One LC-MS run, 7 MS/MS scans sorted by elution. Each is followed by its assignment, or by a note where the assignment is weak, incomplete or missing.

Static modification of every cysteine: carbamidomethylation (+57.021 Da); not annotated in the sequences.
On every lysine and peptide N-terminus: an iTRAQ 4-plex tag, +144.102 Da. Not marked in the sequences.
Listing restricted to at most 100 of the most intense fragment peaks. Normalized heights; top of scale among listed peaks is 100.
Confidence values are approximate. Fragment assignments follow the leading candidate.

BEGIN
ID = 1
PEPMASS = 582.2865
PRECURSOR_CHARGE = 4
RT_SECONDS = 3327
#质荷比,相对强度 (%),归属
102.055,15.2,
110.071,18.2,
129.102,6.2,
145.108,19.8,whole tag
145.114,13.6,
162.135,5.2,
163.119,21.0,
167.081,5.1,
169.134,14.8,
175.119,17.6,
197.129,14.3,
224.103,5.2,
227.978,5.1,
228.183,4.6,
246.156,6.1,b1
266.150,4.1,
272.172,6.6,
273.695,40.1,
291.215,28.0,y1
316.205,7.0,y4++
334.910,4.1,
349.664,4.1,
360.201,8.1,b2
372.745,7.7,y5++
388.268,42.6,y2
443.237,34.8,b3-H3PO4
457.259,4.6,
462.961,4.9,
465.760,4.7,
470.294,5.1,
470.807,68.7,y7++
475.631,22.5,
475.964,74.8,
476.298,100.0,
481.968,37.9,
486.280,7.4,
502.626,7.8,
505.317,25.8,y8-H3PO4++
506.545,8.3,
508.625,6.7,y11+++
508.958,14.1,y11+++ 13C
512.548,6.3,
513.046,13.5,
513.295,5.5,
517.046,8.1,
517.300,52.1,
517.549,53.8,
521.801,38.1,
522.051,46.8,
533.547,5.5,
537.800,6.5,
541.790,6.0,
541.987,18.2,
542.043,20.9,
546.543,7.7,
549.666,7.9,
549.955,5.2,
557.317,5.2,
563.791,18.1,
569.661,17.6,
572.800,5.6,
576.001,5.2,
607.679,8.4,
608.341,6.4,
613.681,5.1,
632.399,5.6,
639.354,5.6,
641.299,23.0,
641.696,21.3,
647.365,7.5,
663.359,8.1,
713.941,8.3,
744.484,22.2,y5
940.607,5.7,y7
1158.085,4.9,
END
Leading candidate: TNT[Phospho]M[Oxidation]NGSKS[Phospho]PVISRPK at M+1 (low); or TNT[Phospho]M[Oxidation]N[Deamidated]GS[Phospho]KSPVISRPK (very low); or TNTM[Oxidation]NGS[Phospho]KS[Phospho]PVISRPK at M+1 (very low)

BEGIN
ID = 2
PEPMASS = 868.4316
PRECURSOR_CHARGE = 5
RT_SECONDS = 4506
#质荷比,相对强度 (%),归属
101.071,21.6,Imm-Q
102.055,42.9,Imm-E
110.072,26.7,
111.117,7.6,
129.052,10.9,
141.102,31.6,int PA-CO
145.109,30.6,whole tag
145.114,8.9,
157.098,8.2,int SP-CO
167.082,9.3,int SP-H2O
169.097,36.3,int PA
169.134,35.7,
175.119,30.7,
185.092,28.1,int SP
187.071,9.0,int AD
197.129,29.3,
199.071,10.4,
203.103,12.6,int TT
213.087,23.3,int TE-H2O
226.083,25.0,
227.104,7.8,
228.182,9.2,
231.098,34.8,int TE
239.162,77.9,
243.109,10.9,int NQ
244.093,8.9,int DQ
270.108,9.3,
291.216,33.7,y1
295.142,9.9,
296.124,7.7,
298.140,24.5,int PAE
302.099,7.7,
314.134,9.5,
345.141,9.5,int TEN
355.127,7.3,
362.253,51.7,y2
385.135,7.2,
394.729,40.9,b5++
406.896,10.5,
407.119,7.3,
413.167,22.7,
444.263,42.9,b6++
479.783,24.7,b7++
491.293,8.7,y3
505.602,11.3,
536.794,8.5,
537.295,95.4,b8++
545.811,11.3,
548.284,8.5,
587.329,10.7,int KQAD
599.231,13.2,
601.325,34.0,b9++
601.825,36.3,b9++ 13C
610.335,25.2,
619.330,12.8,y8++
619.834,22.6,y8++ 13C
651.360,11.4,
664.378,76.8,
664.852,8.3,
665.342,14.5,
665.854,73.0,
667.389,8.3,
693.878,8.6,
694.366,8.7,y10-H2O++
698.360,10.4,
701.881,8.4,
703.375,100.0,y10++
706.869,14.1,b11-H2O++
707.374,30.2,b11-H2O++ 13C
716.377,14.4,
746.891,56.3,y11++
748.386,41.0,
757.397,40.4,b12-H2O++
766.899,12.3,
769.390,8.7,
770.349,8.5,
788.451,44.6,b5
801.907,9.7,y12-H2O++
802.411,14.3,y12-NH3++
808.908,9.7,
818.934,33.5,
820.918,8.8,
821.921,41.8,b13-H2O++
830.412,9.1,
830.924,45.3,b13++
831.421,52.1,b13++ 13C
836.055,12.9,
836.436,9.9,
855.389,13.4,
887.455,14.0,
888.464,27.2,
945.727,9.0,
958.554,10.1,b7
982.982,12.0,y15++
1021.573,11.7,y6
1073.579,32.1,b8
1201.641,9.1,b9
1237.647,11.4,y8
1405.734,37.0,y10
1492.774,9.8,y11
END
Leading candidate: GKQADVADQQTTELPAENGETENQSPASEEEKEAK at M+3 (low); or GKQADVADQQTTELPAEN[Deamidated]GETENQSPASEEEKEAK at M+2 (low); or GKQADVADQQ[Deamidated]TTELPAENGETENQSPASEEEKEAK at M+2 (very low)

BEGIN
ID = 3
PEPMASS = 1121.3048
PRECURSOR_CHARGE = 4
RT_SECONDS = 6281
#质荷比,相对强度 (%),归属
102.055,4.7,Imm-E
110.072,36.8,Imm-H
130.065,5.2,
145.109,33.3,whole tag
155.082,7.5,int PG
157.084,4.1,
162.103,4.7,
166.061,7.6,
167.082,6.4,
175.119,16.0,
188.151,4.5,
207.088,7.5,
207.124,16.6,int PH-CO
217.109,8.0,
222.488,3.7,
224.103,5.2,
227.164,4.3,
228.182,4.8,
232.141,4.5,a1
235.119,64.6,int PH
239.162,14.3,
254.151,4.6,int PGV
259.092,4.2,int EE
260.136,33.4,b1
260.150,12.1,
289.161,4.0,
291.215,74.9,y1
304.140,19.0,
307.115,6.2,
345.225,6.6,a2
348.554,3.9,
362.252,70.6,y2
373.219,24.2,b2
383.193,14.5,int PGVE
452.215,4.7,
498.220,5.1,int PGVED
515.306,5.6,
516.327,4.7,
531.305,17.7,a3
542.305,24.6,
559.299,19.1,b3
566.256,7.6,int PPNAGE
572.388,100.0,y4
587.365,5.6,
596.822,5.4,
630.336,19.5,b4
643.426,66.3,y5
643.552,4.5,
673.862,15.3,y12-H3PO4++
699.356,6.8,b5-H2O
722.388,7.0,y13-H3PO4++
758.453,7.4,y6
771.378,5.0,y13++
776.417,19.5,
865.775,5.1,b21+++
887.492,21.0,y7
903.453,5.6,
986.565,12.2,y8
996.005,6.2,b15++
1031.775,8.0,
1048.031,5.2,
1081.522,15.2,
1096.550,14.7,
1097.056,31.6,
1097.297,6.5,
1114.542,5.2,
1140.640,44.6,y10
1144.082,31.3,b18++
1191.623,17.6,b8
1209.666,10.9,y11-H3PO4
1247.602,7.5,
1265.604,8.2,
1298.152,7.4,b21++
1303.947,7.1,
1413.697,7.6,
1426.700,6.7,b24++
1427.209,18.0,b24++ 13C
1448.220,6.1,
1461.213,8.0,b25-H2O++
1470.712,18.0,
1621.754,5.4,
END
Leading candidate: DLWASKSDNEETLGRPAQPPNAGESPHS[Phospho]PGVEDAPIAK at M+2 (high); or DLWASKSDNEETLGRPAQPPN[Deamidated]AGESPHS[Phospho]PGVEDAPIAK at M+1 (very low)

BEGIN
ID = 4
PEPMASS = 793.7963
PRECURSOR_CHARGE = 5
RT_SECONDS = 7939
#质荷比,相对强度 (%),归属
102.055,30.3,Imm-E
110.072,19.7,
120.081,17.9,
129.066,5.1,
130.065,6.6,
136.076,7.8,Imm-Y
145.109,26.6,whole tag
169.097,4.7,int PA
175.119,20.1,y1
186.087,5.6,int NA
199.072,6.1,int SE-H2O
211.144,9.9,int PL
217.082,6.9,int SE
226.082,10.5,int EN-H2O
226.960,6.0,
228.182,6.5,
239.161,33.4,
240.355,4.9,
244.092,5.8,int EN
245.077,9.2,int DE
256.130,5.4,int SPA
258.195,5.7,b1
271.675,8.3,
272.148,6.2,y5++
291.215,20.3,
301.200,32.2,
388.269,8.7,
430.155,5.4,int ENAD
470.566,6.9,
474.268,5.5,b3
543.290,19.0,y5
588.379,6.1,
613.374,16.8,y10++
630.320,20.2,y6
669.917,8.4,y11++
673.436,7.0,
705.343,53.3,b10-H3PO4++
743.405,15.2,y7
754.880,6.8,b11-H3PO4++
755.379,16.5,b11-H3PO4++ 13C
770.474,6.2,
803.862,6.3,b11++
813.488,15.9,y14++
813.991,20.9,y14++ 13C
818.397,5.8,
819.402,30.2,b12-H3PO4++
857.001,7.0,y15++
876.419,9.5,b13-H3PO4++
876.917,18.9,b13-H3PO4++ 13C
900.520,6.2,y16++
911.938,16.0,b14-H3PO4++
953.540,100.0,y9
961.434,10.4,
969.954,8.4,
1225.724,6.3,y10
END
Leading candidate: ISENYS[Phospho]DKSDVENADESSSSILKPLISPAAER at M+1 (low); or ISENYSDKS[Phospho]DVENADESSSSILKPLISPAAER at M+1 (very low)

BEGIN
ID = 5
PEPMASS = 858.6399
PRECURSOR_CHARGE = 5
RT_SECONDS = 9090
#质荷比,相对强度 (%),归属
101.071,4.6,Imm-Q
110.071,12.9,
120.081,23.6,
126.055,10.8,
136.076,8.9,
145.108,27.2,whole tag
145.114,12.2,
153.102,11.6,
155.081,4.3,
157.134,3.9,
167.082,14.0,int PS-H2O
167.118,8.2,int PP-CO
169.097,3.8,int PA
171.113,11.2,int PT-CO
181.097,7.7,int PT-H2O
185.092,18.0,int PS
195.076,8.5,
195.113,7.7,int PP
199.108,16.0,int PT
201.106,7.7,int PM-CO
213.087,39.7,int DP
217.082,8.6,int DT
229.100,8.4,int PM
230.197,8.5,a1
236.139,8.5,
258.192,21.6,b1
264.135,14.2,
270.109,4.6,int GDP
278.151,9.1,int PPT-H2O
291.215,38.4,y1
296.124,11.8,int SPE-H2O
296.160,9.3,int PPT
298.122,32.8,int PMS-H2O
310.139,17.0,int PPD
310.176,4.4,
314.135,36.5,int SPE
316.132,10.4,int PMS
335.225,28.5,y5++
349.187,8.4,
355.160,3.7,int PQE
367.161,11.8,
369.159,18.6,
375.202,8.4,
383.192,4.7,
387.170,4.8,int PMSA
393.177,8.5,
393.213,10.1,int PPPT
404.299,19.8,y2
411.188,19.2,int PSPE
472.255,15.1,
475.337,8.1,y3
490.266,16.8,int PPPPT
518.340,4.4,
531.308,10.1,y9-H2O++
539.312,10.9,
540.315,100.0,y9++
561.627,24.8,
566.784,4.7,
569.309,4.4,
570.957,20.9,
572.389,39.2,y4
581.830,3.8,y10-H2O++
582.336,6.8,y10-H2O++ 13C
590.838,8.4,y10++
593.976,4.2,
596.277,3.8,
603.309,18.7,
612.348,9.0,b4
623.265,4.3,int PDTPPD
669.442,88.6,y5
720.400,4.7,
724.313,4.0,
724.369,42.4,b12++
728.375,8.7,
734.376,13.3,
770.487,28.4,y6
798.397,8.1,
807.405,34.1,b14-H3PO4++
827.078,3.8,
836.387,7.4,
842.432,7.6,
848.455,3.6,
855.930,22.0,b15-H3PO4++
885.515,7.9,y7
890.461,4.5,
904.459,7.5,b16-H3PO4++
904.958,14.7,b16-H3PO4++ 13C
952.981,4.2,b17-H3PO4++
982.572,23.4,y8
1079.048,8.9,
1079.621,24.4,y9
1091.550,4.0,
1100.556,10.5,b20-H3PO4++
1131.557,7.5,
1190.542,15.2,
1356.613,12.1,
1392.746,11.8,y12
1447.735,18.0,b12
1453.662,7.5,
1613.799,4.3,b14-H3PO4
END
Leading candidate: IPQEPRPSPEGDPS[Phospho]PPPPPTPMSALVPDTPPDTPPALK at M+1 (very high)

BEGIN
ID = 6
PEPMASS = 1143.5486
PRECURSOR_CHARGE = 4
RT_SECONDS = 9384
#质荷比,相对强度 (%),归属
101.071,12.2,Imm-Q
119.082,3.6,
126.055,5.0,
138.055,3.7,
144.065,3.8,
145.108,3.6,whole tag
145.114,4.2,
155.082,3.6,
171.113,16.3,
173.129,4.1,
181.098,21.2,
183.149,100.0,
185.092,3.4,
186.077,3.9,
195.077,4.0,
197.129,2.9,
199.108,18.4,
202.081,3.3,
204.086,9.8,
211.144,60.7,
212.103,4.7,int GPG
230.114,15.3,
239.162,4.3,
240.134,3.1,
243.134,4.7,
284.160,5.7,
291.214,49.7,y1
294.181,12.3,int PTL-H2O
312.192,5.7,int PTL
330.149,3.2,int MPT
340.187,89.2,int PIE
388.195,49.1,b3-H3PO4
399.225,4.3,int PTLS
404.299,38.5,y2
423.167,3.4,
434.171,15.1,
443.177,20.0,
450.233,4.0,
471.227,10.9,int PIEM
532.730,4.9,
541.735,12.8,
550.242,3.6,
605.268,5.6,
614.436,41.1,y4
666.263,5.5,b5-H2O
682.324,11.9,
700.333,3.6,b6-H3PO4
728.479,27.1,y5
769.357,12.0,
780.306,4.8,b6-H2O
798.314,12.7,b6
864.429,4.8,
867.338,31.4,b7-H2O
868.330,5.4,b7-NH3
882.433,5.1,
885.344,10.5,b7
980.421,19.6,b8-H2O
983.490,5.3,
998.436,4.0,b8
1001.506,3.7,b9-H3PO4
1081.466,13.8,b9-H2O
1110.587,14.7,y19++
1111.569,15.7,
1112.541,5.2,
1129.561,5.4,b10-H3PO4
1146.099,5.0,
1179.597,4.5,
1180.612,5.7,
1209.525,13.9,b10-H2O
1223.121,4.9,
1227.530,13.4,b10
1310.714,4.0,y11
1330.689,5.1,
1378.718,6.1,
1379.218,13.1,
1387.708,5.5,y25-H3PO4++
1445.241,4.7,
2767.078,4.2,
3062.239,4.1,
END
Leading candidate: SSS[Phospho]PTNSLTQPIEMPTLSSS[Phospho]PTEERPTVGPGQQDNPLLK at M+2 (very low); or SS[Phospho]SPTNSLTQPIEMPTLSSS[Phospho]PTEERPTVGPGQQDNPLLK at M+2 (very low); or SSS[Phospho]PTNSLTQPIEMPTLS[Phospho]SSPTEERPTVGPGQQDNPLLK at M+2 (very low); or SSS[Phospho]PTNSLTQPIEMPTLSS[Phospho]SPTEERPTVGPGQQDNPLLK at M+2 (very low)

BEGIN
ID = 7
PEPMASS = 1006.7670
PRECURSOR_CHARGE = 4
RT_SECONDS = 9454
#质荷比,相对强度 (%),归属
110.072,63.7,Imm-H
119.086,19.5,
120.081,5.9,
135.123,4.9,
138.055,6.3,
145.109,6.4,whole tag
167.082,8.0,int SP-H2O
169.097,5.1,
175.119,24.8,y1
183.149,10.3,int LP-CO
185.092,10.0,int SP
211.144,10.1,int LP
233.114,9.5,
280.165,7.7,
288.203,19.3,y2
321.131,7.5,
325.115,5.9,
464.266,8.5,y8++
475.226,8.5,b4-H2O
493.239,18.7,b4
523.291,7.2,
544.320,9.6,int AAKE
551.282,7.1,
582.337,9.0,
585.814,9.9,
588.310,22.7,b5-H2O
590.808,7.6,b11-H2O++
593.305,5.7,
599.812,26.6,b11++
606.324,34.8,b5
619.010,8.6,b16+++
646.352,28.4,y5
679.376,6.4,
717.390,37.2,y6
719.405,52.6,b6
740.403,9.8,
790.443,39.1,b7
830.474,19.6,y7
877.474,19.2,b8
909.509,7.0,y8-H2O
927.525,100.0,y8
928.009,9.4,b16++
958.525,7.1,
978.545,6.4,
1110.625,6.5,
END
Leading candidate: SSSSLLASPSHIAAKEPT[Phospho]PSIASDIS[Phospho]LPIATQELR at M+1 (very low); or SSSSLLASPSHIAAKEPT[Phospho]PSIAS[Phospho]DISLPIATQELR at M+1 (very low); or SSSSLLASPSHIAAKEPT[Phospho]PS[Phospho]IASDISLPIATQELR at M+1 (very low); or SSSSLLASPSHIAAKEPTPSIAS[Phospho]DIS[Phospho]LPIATQELR at M+1 (very low)

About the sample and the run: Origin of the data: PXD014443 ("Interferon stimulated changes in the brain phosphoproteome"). The sample under study is from Mus musculus. Sample details: material: primary astrocytes; extract: singly phosphorylated peptides; fraction: 2. The proteins had been digested by trypsin. The mass spectrometer was Q Exactive.